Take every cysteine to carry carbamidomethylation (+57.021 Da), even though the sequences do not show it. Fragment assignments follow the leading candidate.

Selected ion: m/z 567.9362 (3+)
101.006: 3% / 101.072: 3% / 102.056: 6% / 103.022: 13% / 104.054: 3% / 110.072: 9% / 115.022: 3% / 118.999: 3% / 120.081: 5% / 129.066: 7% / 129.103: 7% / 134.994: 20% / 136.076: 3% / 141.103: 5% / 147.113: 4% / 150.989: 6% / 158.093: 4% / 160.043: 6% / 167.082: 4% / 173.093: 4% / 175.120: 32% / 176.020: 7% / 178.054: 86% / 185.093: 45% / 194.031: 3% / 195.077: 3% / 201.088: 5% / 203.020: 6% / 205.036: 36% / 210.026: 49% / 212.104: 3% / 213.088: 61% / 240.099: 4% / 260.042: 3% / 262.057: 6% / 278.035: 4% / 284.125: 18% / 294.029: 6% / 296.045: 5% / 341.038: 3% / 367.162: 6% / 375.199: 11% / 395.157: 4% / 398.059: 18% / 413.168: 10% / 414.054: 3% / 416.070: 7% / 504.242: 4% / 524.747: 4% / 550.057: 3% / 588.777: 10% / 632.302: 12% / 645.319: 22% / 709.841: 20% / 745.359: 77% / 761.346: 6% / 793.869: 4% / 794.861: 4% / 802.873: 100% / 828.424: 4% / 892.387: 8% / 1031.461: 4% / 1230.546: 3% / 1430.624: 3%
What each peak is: Imm-Q (101.072); Imm-E (102.056); Imm-M (104.054); y1-NH3 (158.093); internal AE-CO (173.093); y1 (175.120); a2 (185.093); b2-H2O (195.077); internal AE (201.088); b2 (213.088); b3 (284.125); y3 (375.199); b4-H2O (395.157); b4 (413.168); y4 (504.242); y8^2 (524.747); y9^2 (588.777); y5 (632.302); y10^2 (645.319); y11^2 (709.841); y12^2 (745.359); y6 (761.346); y13-H2O^2 (793.869); y13^2 (802.873); y7 (892.387); y8-NH3 (1031.461)
Candidates, best first:
- PDAELQRMEQEAER: 0.99
Modified residues: none
Calculated mass: 1700.7788 Da
Precursor error: +4.7 ppm
Share of listed intensity explained: 56%
Bonds covered: 12 of 13
From protein: RNA-binding protein 25 (RBM25, P49756)
Protein positions: 558-571
Species: Homo sapiens
Measured neutral mass: 1700.787 Da
Order not shown by the fragments: A12-E13

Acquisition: The biological material was derived from Homo sapiens. The sample: strain: U2OS; material: cells; method: Q Exactive HF; fraction: F1. Ion dissociation was performed by HCD.